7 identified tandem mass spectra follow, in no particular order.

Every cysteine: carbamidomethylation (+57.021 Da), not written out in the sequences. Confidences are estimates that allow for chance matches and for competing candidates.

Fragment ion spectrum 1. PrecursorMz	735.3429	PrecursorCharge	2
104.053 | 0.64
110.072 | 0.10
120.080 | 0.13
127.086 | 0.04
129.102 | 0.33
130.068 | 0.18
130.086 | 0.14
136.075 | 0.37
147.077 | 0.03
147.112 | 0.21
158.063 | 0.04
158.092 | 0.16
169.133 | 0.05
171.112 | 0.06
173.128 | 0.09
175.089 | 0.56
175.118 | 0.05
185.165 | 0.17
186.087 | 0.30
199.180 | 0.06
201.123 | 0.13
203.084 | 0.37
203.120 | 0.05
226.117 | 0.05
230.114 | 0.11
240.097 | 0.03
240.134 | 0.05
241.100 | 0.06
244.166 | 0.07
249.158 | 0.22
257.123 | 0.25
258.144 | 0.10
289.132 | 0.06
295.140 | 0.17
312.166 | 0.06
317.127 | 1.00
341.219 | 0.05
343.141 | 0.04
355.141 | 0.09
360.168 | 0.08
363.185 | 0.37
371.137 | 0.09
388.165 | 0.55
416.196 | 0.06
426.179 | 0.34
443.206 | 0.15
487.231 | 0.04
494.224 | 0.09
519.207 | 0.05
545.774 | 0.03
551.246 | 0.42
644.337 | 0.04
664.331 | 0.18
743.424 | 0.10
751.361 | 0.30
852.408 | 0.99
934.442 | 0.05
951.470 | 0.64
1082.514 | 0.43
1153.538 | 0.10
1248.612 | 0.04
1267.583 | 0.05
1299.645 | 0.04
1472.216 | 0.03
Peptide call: MANAMVTSLGMSEK (prob. 99%)
Precursor error: -0.8 ppm; Bonds covered: 11 of 13; Stretches of unproven order: M1-A2, S12-E13
Interpreted peaks:
- 317.127: b3
- 852.408: y8
- 951.470: y9
- 104.053: imm(M)
- 175.089: a2
- 388.165: b4
- 1082.514: y10
- 551.246: y5
- 363.185: y3
- 203.084: b2
- 129.102: y1-H2O
- 186.087: int(AN)
- 751.361: y7
- 257.123: int(ANA)
- 147.112: y1
- 664.331: y6
- 158.092: int(AN-CO)
- 130.086: y1-NH3
- 201.123: int(VT)
- 1153.538: y11
- 258.144: y2-H2O
- 494.224: y4
- 371.137: b4-NH3
- 173.128: int(VT-CO)
- 360.168: a4
- 289.132: a3
- 416.196: int(NAMV)
- 171.112: int(LG)
- 519.207: b5
- 1267.583: y12
- 934.442: y9-NH3

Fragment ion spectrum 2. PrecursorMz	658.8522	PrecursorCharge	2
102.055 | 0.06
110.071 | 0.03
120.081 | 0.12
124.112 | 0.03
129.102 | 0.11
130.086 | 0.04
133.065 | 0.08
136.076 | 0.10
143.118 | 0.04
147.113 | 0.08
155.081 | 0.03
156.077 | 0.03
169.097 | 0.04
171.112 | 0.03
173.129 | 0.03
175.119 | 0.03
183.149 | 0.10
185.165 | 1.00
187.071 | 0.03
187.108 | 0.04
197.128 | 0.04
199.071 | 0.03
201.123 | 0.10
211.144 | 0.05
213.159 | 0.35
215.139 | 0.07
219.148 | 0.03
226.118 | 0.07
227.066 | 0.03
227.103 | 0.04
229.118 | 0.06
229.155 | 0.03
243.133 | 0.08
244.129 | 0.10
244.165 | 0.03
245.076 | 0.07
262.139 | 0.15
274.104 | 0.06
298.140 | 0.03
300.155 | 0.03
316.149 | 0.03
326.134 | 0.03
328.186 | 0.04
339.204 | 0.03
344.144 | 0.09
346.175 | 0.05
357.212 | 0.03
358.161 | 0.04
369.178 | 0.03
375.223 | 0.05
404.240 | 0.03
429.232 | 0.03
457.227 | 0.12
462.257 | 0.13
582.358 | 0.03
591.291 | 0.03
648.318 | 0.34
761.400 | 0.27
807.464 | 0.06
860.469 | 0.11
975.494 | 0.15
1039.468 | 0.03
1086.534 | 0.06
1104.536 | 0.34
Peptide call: VIEDVLGESLDK (prob. 99%)
Precursor error: +2.1 ppm; Bonds covered: 10 of 11; Stretches of unproven order: V1-I2
Interpreted peaks:
- 185.165: a2
- 213.159: b2
- 1104.536: y10
- 648.318: y6
- 761.400: y7
- 975.494: y9
- 262.139: y2
- 462.257: y4
- 457.227: b4
- 129.102: y1-H2O
- 860.469: y8
- 244.129: y2-H2O
- 201.123: int(SL)
- 344.144: int(EDV)
- 147.113: y1
- 243.133: int(IE)
- 245.076: int(ED)
- 215.139: int(IE-CO)
- 102.055: imm(E)
- 229.118: int(LD)
- 274.104: int(GES)
- 1086.534: y10-H2O
- 375.223: y3
- 328.186: int(DVL)
- 358.161: int(IED)
- 143.118: int(LG-CO)
- 130.086: y1-NH3
- 187.071: int(GE)
- 173.129: int(SL-CO)
- 227.066: int(ED-H2O)
- 429.232: a4
- 300.155: int(LGE)
- 591.291: y5
- 357.212: y3-H2O
- 171.112: int(LG)
- 326.134: int(EDV-H2O)
- 316.149: y6-NH3²⁺

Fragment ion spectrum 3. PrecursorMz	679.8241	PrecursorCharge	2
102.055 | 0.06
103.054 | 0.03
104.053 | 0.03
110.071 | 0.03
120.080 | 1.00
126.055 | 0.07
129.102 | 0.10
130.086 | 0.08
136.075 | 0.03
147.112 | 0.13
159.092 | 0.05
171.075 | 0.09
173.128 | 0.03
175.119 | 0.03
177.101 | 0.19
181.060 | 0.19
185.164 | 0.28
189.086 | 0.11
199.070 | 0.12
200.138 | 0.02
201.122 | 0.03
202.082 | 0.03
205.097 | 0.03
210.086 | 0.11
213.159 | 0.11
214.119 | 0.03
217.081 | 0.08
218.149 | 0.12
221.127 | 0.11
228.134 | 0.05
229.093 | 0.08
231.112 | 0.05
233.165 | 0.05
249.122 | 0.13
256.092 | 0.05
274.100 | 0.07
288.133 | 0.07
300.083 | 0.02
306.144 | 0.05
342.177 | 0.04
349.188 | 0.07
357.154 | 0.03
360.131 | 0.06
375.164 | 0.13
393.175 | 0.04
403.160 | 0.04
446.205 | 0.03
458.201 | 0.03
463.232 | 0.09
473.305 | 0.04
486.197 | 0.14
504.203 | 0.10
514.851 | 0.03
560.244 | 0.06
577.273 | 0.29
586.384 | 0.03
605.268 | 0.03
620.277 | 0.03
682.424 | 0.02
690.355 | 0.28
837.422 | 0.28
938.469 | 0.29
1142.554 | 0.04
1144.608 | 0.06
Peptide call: ESGFTFINNMAK (prob. 99%)
Precursor error: +0.0 ppm; Bonds covered: 10 of 11; Stretches of unproven order: E1-S2
Interpreted peaks:
- 120.080: imm(F)
- 938.469: y8
- 577.273: y5
- 690.355: y6
- 837.422: y7
- 177.101: int(GF-CO)
- 147.112: y1
- 249.122: int(FT)
- 199.070: b2-H2O
- 218.149: y2
- 221.127: int(FT-CO)
- 189.086: a2
- 129.102: y1-H2O
- 504.203: b5-H2O
- 463.232: y4
- 130.086: y1-NH3
- 229.093: int(NN)
- 217.081: b2
- 349.188: y3
- 288.133: int(GFT-H2O)
- 274.100: b3
- 560.244: y5-NH3
- 360.131: int(NNM)
- 102.055: a1
- 256.092: b3-H2O
- 231.112: int(FT-H2O)
- 306.144: int(GFT)
- 228.134: int(IN)
- 342.177: int(INN)
- 1142.554: y10
- 403.160: b4-H2O
- 393.175: int(SGFT)
- 104.053: imm(M)
- 201.122: y2-NH3
- 446.205: y4-NH3
- 205.097: int(GF)
- 200.138: y2-H2O

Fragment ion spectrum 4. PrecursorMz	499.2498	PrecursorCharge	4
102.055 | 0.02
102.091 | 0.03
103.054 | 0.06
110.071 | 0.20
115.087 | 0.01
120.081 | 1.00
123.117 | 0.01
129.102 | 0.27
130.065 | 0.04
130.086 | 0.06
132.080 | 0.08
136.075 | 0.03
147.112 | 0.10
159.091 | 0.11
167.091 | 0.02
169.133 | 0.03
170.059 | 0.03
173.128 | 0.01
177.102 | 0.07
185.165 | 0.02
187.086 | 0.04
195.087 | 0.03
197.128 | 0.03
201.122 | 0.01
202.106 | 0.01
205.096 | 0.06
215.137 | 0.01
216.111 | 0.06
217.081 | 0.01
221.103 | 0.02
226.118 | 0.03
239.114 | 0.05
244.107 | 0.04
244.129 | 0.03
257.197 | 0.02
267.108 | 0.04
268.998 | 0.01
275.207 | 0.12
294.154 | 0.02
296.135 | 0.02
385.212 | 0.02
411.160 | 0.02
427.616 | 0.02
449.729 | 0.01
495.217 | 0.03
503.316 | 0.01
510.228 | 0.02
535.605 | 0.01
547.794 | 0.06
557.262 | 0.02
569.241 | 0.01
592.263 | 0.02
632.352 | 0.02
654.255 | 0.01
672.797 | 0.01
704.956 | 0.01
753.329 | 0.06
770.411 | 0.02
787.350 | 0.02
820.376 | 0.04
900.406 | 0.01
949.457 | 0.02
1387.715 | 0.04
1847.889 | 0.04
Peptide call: FGWDTHGVPVEHEIDKK (prob. 99%)
Precursor error: +0.4 ppm; Bonds covered: 9 of 16; Stretches of unproven order: F1-G2, W3-T5, H6-V8, P9-V10, I14-D15
Interpreted peaks:
- 120.081: imm(F)
- 129.102: y1-H2O
- 110.071: imm(H)
- 275.207: y2
- 159.091: imm(W)
- 147.112: y1
- 177.102: a2
- 130.086: y1-NH3
- 205.096: b2
- 547.794: y9²⁺
- 216.111: int(GW-CO)
- 239.114: int(TH)
- 244.107: int(GW)
- 267.108: int(EH)
- 187.086: b2-H2O
- 1387.715: y12
- 195.087: int(HG)
- 169.133: int(VP-CO)
- 495.217: int(VEHE)
- 244.129: int(DK)
- 197.128: int(VP)
- 385.212: y6²⁺
- 296.135: int(THG)
- 294.154: int(HGV)
- 632.352: y5
- 167.091: int(HG-CO)
- 221.103: int(TH-H2O)
- 257.197: y2-H2O
- 102.055: imm(E)
- 411.160: int(DTHG)
- 449.729: y7²⁺
- 900.406: b8
- 672.797: b12-H2O²⁺
- 217.081: int(DT)
- 503.316: y4

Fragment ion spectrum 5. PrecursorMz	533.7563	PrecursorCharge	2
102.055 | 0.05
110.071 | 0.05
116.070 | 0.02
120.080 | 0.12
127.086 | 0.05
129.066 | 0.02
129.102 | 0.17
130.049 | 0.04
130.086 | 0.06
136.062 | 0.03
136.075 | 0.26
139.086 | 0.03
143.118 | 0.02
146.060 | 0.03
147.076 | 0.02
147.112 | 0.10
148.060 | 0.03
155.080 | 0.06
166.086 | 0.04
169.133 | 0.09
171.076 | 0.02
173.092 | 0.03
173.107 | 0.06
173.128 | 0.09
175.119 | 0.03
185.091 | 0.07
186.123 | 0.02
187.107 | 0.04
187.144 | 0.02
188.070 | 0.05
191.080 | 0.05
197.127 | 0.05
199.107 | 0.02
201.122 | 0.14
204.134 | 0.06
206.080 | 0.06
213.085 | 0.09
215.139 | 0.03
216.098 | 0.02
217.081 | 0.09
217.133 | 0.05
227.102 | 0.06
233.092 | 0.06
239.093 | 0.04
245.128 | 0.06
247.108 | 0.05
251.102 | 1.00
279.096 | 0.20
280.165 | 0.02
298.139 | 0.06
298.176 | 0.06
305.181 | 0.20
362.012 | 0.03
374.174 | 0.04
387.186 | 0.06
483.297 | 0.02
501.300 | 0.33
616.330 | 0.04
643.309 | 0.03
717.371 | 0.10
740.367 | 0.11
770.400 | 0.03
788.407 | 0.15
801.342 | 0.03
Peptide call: DYATDPVTGK (prob. 99%)
Precursor error: +0.2 ppm; Bonds covered: 7 of 9; Stretches of unproven order: D1-Y2, P6-V7
Interpreted peaks:
- 251.102: a2
- 501.300: y5
- 136.075: imm(Y)
- 305.181: y3
- 279.096: b2
- 129.102: y1-H2O
- 788.407: y8
- 201.122: int(VT)
- 147.112: y1
- 717.371: y7
- 213.085: int(DP)
- 173.128: int(VT-CO)
- 217.081: int(TD)
- 169.133: int(PV-CO)
- 185.091: int(DP-CO)
- 155.080: int(AT-H2O)
- 298.176: int(PVT)
- 130.086: y1-NH3
- 204.134: y2
- 197.127: int(PV)
- 187.107: y2-NH3
- 616.330: y6
- 770.400: y8-H2O
- 173.092: int(AT)
- 280.165: int(PVT-H2O)
- 186.123: y2-H2O

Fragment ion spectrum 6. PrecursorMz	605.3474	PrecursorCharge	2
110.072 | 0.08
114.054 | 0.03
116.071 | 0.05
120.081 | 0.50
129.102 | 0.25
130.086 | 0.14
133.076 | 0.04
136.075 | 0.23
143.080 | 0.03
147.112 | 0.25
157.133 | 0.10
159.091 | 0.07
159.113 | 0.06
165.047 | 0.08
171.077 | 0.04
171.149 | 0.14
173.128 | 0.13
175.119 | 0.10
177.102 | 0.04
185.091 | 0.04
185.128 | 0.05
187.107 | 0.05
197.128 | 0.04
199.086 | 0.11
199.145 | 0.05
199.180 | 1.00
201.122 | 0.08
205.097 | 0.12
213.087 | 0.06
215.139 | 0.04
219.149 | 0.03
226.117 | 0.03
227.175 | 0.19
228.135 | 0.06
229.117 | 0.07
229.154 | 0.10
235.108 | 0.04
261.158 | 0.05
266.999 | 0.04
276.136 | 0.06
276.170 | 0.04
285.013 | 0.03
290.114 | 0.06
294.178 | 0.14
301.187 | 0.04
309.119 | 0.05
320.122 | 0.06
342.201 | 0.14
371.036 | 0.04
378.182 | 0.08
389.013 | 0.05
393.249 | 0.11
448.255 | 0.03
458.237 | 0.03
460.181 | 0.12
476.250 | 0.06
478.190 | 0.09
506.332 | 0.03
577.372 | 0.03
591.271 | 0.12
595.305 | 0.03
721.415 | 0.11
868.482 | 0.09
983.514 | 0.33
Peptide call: IIDFGSAIVFK (prob. 99%)
Precursor error: -0.2 ppm; Bonds covered: 8 of 10; Stretches of unproven order: G5-S6
Interpreted peaks:
- 199.180: a2
- 120.081: imm(F)
- 983.514: y9
- 147.112: y1
- 129.102: y1-H2O
- 227.175: b2
- 294.178: y2
- 130.086: y1-NH3
- 342.201: b3
- 205.097: int(FG)
- 721.415: y7
- 393.249: y3
- 157.133: int(AI-CO)
- 868.482: y8
- 201.122: int(ID-CO)
- 229.117: int(ID)
- 320.122: int(DFG)
- 185.128: int(AI)
- 177.102: int(FG-CO)
- 276.170: y2-H2O
- 577.372: y5
- 506.332: y4

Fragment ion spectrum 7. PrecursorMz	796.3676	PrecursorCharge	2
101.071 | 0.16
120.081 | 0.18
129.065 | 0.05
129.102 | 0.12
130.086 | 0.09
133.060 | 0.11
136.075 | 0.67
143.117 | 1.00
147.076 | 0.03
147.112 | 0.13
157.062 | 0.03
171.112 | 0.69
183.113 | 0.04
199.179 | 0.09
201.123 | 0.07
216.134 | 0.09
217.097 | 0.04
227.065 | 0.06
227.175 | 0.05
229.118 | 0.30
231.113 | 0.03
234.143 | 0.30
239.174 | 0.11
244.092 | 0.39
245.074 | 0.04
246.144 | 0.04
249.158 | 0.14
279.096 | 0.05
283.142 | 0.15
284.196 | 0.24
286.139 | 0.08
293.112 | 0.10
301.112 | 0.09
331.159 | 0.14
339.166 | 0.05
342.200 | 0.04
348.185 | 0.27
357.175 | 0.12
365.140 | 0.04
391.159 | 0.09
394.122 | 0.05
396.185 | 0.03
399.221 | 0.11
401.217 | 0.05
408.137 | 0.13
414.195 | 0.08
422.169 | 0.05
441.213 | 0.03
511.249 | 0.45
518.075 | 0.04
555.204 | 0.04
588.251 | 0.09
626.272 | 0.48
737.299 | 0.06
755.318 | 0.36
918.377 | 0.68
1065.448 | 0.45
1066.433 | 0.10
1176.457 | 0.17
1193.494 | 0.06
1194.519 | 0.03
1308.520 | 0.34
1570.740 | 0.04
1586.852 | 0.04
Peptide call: GLIDQFYEDYNSK (prob. 99%)
Precursor error: +0.3 ppm; Bonds covered: 11 of 12; Stretches of unproven order: G1-L2
Interpreted peaks:
- 143.117: a2
- 171.112: b2
- 918.377: y7
- 136.075: imm(Y)
- 626.272: y5
- 511.249: y4
- 1065.448: y8
- 244.092: int(DQ)
- 755.318: y6
- 1308.520: y10
- 229.118: int(ID)
- 234.143: y2
- 348.185: y3
- 284.196: b3
- 120.081: imm(F)
- 101.071: imm(Q)
- 331.159: y3-NH3
- 147.112: y1
- 408.137: int(YED)
- 129.102: y1-H2O
- 357.175: int(IDQ)
- 399.221: b4
- 293.112: int(YE)
- 391.159: int(DQF)
- 130.086: y1-NH3
- 588.251: y9-H2O²⁺
- 199.179: int(LI-CO)
- 216.134: y2-H2O
- 201.123: int(ID-CO)
- 1193.494: y9
- 737.299: y6-H2O
- 227.065: int(ED-H2O)
- 279.096: int(DY)
- 227.175: int(LI)
- 555.204: int(FYED)
- 342.200: int(LID)
- 245.074: int(ED)

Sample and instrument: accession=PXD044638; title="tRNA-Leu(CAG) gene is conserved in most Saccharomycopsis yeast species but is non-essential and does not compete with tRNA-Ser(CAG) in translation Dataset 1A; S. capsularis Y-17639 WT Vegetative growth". Taxonomy: Saccharomycopsis capsularis. The study tests whether the conserved tRNA-Leu(CAG) gene in Saccharomycopsis yeasts leads to leucine translation of CUG codons, which are normally read as serine. This dataset holds proteomics of wild-type S. capsularis grown vegetatively on YPD agar, measured as whole cell lysates or pseudo-fractions. The digestion used trypsin. The instrument was Q Exactive. Note that fragments of known charge are reported as if singly charged.